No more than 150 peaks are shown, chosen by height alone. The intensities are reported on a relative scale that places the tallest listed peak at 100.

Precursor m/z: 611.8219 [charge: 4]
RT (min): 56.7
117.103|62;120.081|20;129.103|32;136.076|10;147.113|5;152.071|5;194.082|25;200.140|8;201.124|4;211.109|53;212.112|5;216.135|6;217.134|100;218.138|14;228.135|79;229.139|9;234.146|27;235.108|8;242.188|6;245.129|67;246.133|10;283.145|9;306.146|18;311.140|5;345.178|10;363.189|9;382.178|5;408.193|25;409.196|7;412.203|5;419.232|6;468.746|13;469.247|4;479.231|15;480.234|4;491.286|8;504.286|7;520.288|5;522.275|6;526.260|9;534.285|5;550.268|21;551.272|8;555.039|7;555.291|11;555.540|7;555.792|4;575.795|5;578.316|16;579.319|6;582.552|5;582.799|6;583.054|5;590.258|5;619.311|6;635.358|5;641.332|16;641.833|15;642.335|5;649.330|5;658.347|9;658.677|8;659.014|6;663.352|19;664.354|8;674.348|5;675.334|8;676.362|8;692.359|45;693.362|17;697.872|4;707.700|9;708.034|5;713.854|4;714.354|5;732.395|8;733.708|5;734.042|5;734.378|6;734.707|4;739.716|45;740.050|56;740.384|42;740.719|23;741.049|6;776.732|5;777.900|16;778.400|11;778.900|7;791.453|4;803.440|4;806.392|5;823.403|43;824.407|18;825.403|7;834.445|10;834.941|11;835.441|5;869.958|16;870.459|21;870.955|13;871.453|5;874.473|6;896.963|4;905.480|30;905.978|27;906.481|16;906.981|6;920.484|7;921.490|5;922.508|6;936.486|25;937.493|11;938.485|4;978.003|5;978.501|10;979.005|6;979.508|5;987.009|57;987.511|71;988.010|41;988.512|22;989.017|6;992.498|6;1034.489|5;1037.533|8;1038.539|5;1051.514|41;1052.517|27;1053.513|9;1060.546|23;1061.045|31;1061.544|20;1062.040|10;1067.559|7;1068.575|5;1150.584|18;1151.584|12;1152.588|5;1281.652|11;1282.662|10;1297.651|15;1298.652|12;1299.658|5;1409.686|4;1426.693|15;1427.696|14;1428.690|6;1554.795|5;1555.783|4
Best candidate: VQPFYAALKEFVDLMNSKESK
Assignment confidence: 99%
Other contenders: -
Chemical formula: C112H174N26O33S; Calculated mass: 2443.2457 Da; Mass error: +5.2 ppm; Backbone bonds with an ion: 19 of 20; From protein: Gamma-butyrobetaine dioxygenase (BBOX1, O75936); Position in protein: 307-327; Precursor neutral mass: 2443.258 Da; Order not shown by the fragments: V1-Q2
Marked peaks: F immonium 120.081, y1-H2O 129.103, Y immonium 136.076, y1 147.113, a2 200.140, b2-NH3 211.109, b2-NH3 M+1 212.112, y2-H2O 216.135, int(PF-CO) 217.134, int(PF-CO) M+1 218.138, b2 228.135, b2 M+1 229.139, y2 234.146, int(YA) 235.108, int(LK) 242.188, int(PF) 245.129, int(PF) M+1 246.133, int(FY-CO) 283.145, int(YAA) 306.146, int(FY) 311.140, y3-H2O 345.178, y3 363.189, int(FYA) 382.178, int(PFY) 408.193, int(PFY) M+1 409.196, y7++ 412.203, int(YAAL) 419.232, y8++ 468.746, y8++ M+1 469.247, int(PFYA) 479.231, int(PFYA) M+1 480.234, y4 491.286, int(KEFV) 504.286, y9++ 526.260, int(PFYAA) 550.268, int(PFYAA) M+1 551.272, y19++++ 555.039, y19++++ M+1 555.291, y19++++ M+2 555.540, y19++++ M+3 555.792, y10++ 575.795, y5 578.316, y5 M+1 579.319, y11++ 649.330, y17+++ 658.347, y17+++ M+1 658.677, y17+++ M+2 659.014, int(PFYAAL) 663.352, int(PFYAAL) M+1 664.354, y6-H2O 674.348, y6-NH3 675.334, y6 692.359, y6 M+1 693.362, y12++ 713.854, y12++ M+1 714.354, y19+++ 739.716, y19+++ M+1 740.050, y19+++ M+2 740.384, y19+++ M+3 740.719, y13++ 777.900, y13++ M+1 778.400, y13++ M+2 778.900, y7 823.403, y7 M+1 824.407, y7 M+2 825.403, y14++ 834.445, y14++ M+1 834.941, y14++ M+2 835.441, y15++ 869.958, y15++ M+1 870.459, y15++ M+2 870.955, y15++ M+3 871.453, y16-NH3++ 896.963, y16++ 905.480, y16++ M+1 905.978, y16++ M+2 906.481, y16++ M+3 906.981, y8 936.486, y8 M+1 937.493, y17-H2O++ 978.003, y17-NH3++ 978.501, y17-NH3++ M+1 979.005, y17-NH3++ M+2 979.508, y17++ 987.009, y17++ M+1 987.511, y17++ M+2 988.010, y17++ M+3 988.512, y9-NH3 1034.489, y9 1051.514, y9 M+1 1052.517, y9 M+2 1053.513, y18++ 1060.546, y18++ M+1 1061.045, y18++ M+2 1061.544, y18++ M+3 1062.040, y10 1150.584, y10 M+1 1151.584, y10 M+2 1152.588, y11 1297.651, y11 M+1 1298.652, y11 M+2 1299.658, y12 1426.693, y12 M+1 1427.696, y12 M+2 1428.690, y13 1554.795

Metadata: The sample was prepared from Homo sapiens. Proteins were subjected to digestion with trypsin. Fragmentation: HCD.